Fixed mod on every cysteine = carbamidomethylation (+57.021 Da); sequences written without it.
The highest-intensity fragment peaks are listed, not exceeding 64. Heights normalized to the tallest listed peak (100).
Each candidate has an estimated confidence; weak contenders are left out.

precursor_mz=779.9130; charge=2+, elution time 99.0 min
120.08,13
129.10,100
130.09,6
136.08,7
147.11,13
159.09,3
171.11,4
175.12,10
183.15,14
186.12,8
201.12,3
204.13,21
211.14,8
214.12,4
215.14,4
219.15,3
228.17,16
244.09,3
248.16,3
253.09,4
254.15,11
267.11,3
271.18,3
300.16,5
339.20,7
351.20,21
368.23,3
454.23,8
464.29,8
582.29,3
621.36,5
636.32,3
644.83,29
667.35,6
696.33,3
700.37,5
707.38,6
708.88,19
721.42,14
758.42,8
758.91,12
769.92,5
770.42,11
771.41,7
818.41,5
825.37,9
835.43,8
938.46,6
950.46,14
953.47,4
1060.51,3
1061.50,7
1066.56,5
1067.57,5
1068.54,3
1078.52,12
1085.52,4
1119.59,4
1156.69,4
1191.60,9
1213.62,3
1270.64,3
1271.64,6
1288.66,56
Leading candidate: [Carbamyl]-VKPLQDQNELFGK
Match confidence: high, 99%
Next best: nothing close
Mods: carbamylation on the N-terminus
Theoretical neutral mass: 1557.8151 Da
Precursor error: -2.3 ppm
Matched intensity: 70%
Bond coverage: 11 of 12
Source protein: Splicing factor 3A subunit 3 (SF3A3, Q12874)
Position in protein: 200-212
Taxon: Homo sapiens
Neutral mass: 1557.811 Da
Annotation: 120.08 = F immonium, 129.10 = y1-H2O, 130.09 = y1-NH3, 147.11 = y1, 183.15 = int(PL-CO), 186.12 = y2-H2O, 204.13 = y2, 211.14 = int(PL), 244.09 = int(QD), 254.15 = b2-NH3, 271.18 = b2, 339.20 = int(PLQ), 351.20 = y3, 368.23 = b3, 454.23 = int(PLQD), 464.29 = y4, 582.29 = int(PLQDQ), 636.32 = y11-NH3²⁺, 644.83 = y11²⁺, 696.33 = int(PLQDQN), 707.38 = y6, 708.88 = y12²⁺, 771.41 = parent-NH3²⁺, 818.41 = y7-NH3, 835.43 = y7, 950.46 = y8, 1060.51 = y9-H2O, 1061.50 = y9-NH3, 1078.52 = y9, 1191.60 = y10, 1270.64 = y11-H2O, 1288.66 = y11

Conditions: Source species: Homo sapiens. Sample conditions: run type: fraction series; strain: HEK293; material: cells; dose: 250 µg peptide; fraction: 03. Protease: trypsin. Peptides were fragmented with HCD.